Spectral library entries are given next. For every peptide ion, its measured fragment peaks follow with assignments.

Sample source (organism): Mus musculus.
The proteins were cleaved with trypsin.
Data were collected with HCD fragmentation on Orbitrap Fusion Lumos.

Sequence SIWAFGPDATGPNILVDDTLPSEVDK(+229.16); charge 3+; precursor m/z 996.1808
159.092 21 immonium W
167.081 3 internal PS-H2O
173.128 5 a2
178.202 12
185.092 3 internal PS
201.123 3 b2
212.103 4 internal PN
230.170 13 tag ion
258.124 6 internal WA
269.125 2 internal GPN
296.124 4 internal PSE-H2O
314.098 5 internal DDT-H2O
314.135 4 internal PSE
325.187 3 internal PNI
332.109 3 internal DDT
354.214 2
376.276 38 y1
382.208 3 internal GPNI
387.203 11 b3
440.230 3 b4-H2O
452.253 4 y6++
458.240 14 b4
491.303 20 y2
590.371 17 y3
605.308 3 b5
653.289 3
662.330 2 b6
710.310 2
719.414 10 y4
766.373 3
806.445 17 y5
823.393 4
885.487 6 y6-H2O
902.494 3
903.497 100 y6
970.462 4
1016.581 6 y7
1117.630 3 y8
1347.682 5 y10
1446.752 3 y11
Est. probability: 99%

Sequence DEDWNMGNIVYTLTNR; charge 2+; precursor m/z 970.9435
159.092 46 immonium W
175.119 19 y1
178.204 50
213.087 9
217.082 18 a2
230.170 22
245.077 25 b2
272.135 11 y2-NH3
274.119 13
284.103 14
285.156 9 internal GNI
289.162 9 y2
360.104 25 b3
376.276 26
390.210 13 y3
473.329 16
477.323 9
503.294 14 y4
528.335 11
536.307 9
604.342 26 y5
614.383 11
623.339 21
643.362 21
736.422 10
767.405 55 y6
786.492 9
831.479 10
866.473 60 y7
944.452 41
979.557 25 y8
1015.490 52
1083.571 37
1093.600 21 y9
1128.574 24
1150.622 100 y10
1227.643 9
1281.662 49 y11
1378.678 12 y12-NH3
1395.705 47 y12
Est. probability: 99%

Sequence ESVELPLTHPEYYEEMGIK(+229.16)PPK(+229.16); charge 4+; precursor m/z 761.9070
159.112 11
171.076 10
178.202 33
181.060 9
183.149 12 internal LP-CO
199.071 24 b2-H2O
211.119 13 internal TH-CO
211.144 15 internal LP
217.082 12 b2
227.102 14 internal PE
229.118 25 internal VE
230.170 36 tag ion
239.113 14 internal TH
252.134 12
270.145 9
280.129 13
294.181 11 internal PLT-H2O
298.139 22 b3-H2O
312.192 15 internal PLT
376.276 45 y1
390.166 13 internal PEY
421.256 15
427.182 14 b4-H2O
449.251 16 internal PLTH
464.323 13 y4++
473.329 23 y2
549.376 14 y6++
570.381 85 y3
614.896 14 y7++
720.386 13
825.470 10 y10++
829.784 10 y17+++
830.118 26 y17+++ M+1
907.003 16 y11++
927.639 23 y4
972.026 12
1020.050 62 y13++
1020.551 100 y13++ M+1
1097.744 14 y6
1469.717 27
Est. probability: 99%